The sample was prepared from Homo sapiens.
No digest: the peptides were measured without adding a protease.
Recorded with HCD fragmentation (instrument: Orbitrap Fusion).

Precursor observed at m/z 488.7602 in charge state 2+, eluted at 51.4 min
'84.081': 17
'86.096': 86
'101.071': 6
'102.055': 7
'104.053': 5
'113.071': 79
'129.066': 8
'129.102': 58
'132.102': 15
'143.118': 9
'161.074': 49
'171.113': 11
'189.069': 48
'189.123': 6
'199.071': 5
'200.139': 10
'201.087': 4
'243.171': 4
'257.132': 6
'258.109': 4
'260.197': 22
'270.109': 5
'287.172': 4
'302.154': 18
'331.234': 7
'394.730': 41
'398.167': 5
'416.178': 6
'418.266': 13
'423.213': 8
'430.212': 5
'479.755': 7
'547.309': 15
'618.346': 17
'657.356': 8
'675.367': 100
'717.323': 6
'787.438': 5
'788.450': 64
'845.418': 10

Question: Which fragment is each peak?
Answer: y1 +L at 132.102; y2 +K at 260.197; y3 +A at 331.234; y4 +S at 418.266; y5 +E at 547.309; y6 +A at 618.346; y7 +G at 675.367; y8 +L at 788.450; y8^2 at 394.730; b2 +GM at 189.069; b3 +L at 302.154; b5 +GA at 430.212; b8 +ESA at 717.323; b9 +K at 845.418; b9^2 at 423.213; y2-NH3 at 243.171; y7-H2O at 657.356; a2 at 161.074; prec-H2O^2 at 479.755; int(GA-CO) at 101.071; int(GA) at 129.066; int(LG-CO) at 143.118; int(LG) at 171.113; int(AK) at 200.139; int(AE) at 201.087; int(GAE) at 258.109; int(SAK) at 287.172; imm(K-NH3) at 84.081; imm(L/I) at 86.096; imm(E) at 102.055; imm(M) at 104.053

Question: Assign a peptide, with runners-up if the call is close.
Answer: GMLGAESAKL (confidence 99%)

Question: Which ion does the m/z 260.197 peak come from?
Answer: The ion y2 accounts for m/z 260.197: the last 2 residues (KL), charge 1+.

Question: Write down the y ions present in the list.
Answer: y1, y2, y3, y4, y5, y6, y7 and y8.

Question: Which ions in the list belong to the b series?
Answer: b2, b3, b5, b8 and b9.